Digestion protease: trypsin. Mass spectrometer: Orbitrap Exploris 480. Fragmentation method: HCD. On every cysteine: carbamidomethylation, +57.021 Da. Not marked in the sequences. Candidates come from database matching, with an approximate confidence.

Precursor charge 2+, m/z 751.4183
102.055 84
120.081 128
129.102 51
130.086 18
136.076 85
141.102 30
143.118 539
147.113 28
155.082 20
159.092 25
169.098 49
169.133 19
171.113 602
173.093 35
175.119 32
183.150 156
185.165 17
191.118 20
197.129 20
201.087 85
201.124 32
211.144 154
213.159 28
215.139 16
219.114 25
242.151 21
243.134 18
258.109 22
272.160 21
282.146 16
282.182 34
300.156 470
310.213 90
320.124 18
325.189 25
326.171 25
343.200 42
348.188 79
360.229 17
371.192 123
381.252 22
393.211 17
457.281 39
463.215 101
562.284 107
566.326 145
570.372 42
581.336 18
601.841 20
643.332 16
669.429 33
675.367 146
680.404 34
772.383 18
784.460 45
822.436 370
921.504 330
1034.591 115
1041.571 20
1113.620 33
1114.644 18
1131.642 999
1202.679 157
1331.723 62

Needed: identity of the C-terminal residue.
K (lysine).

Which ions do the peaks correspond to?
147.113 [y1 +K], 348.188 [y4 +GGS], 463.215 [y5 +D], 562.284 [y6 +V], 675.367 [y7 +L], 822.436 [y8 +F], 921.504 [y9 +V], 1034.591 [y10 +I], 1131.642 [y11 +P], 566.326 [y11^2+], 1202.679 [y12 +A], 601.841 [y12^2+], 1331.723 [y13 +E], 171.113 [b2 +GL], 300.156 [b3 +E], 371.192 [b4 +A], 581.336 [b6 +PI], 680.404 [b7 +V], 129.102 [y1-18], 130.086 [y1-17], 282.146 [b3-18], 143.118 [a2], 272.160 [a3], 343.200 [a4], 141.102 [internal-AP-28], 169.098 [internal-AP], 173.093 [internal-EA-28], 183.150 [internal-PI-28], 185.165 [internal-IV-28], 201.087 [internal-EA], 211.144 [internal-PI], 213.159 [internal-IV], 215.139 [internal-LE-28], 243.134 [internal-LE], 282.182 [internal-API], 310.213 [internal-PIV], 360.229 [internal-IVF], 381.252 [internal-APIV], 457.281 [internal-PIVF], 669.429 [internal-PIVFLV], 102.055 [E immonium], 120.081 [F immonium]

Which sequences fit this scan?
  GLEAPIVFLVDGGSK, firm

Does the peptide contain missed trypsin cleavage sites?
No missed sites.

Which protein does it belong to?
DNA 3'-5' helicase (RL0026, Q1MND1, Rhizobium johnstonii), residues 811 to 825; number of other genes with the same peptide: 11.

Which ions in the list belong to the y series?
y1, y4, y5, y6, y7, y8, y9, y10, y11, y12 and y13.

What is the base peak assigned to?
The peak at m/z 1131.642 comes from y11, that is, the last 11 residues (PIVFLVDGGSK), charge 1+.